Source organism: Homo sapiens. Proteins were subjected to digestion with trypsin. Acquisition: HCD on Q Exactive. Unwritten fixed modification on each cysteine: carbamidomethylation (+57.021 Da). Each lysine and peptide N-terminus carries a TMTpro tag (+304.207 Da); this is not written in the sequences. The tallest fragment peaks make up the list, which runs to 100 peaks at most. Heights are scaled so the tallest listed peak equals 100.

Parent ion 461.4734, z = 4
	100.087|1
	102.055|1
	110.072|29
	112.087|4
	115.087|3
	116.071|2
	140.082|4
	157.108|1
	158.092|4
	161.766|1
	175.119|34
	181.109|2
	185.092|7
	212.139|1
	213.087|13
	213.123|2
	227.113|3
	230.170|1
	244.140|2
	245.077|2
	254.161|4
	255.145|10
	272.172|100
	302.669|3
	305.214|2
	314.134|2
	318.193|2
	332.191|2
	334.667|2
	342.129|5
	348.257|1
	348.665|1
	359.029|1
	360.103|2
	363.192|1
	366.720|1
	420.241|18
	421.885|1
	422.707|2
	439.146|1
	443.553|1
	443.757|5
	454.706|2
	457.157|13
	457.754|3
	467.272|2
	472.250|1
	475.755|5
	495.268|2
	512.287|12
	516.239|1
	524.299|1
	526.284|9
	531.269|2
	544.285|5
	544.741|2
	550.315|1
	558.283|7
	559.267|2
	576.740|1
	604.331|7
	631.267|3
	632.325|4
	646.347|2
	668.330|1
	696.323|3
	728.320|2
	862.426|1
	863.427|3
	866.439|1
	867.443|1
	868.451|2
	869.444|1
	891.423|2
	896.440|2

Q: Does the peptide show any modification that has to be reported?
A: Yes, the following: oxidation on M5.

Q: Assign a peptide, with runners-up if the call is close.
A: DSRPM[Oxidation]AHPDEDPR
Match confidence: 0.99

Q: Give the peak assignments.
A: 175.119 (y_1) | 272.172 (y_2) | 516.239 (y_4) | 631.267 (y_5) | 728.320 (y_6) | 420.241 (b_1) | 332.191 (b_3++) | 558.283 (b_7++) | 157.108 (y_1-H2O) | 158.092 (y_1-NH3) | 254.161 (y_2-H2O) | 255.145 (y_2-NH3) | 646.347 (b_3-NH3) | 185.092 (internal-PD-CO) | 213.087 (internal-PD) | 244.140 (internal-SR) | 245.077 (internal-DE) | 342.129 (internal-PDE) | 360.103 (internal-DED) | 457.157 (internal-PDED) | 102.055 (imm(E)) | 110.072 (imm(H)) | 112.087 (imm(R-NH3)) | 305.214 (whole tag)

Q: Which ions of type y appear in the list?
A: y1, y2, y4, y5 and y6.

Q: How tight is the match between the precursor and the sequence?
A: That is an error of -0.3 ppm, since the calculated m/z is 461.4736.

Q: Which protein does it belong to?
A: BRISC complex subunit Abraxas 2 (ABRAXAS2, Q15018), residues 396 to 408.

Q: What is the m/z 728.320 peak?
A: m/z 728.320 is identified as y_6, representing the last 6 residues (PDEDPR), charge 1+.